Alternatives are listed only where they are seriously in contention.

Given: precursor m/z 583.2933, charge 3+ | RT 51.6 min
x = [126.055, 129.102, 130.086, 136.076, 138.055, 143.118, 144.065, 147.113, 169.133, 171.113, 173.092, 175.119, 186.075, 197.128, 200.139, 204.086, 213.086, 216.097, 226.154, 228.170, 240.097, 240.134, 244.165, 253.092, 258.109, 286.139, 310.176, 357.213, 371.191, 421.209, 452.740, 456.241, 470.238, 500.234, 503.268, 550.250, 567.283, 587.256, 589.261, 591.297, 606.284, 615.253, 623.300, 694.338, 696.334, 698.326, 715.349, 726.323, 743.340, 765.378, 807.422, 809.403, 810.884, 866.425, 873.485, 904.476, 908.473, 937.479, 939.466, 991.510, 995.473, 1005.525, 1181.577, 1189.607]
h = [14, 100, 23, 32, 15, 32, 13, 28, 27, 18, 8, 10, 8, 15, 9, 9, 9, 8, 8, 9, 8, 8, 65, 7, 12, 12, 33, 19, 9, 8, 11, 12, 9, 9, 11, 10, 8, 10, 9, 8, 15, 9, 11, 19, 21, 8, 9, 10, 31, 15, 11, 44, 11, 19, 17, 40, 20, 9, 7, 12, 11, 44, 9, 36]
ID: KNTFDHPVLEQEYK 0.99
Modifications: none | Matched intensity: 43% | Backbone bonds with an ion: 7 of 13 | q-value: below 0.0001 | Neutral mass: 1746.858 Da | Order not shown by the fragments: K1-D5, L9-E10, Q11-E12
Ion assignments: 129.102 = y1-H2O | 1005.525 = y8 | 809.403 = y6 | 310.176 = y2 | 136.076 = immonium Y | 743.340 = b6 | 147.113 = y1 | 130.086 = y1-NH3 | 908.473 = y7 | 606.284 = b5 | 503.268 = y8++ | 726.323 = b6-NH3 | 550.250 = y4-NH3 | 500.234 = internal-LEQE | 589.261 = b5-NH3 | 470.238 = b8++ | 715.349 = a6 | 371.191 = internal-LEQ | 421.209 = y3-H2O | 567.283 = y4 | 591.297 = b10++ | 939.466 = b8

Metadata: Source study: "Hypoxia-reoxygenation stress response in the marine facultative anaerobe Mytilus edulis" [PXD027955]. In terms of species, the sample is from Mytilus edulis. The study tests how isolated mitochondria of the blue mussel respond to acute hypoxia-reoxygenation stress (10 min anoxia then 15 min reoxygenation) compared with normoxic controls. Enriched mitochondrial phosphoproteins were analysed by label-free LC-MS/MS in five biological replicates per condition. Recorded for this sample: material: digestive gland mitochondria; extract: phosphoprotein enrichment; treatment: hypoxia-reoxygenation (10 min anoxia, 15 min reoxygenation). The proteins had been digested by trypsin. Instrument for these spectra: Q Exactive.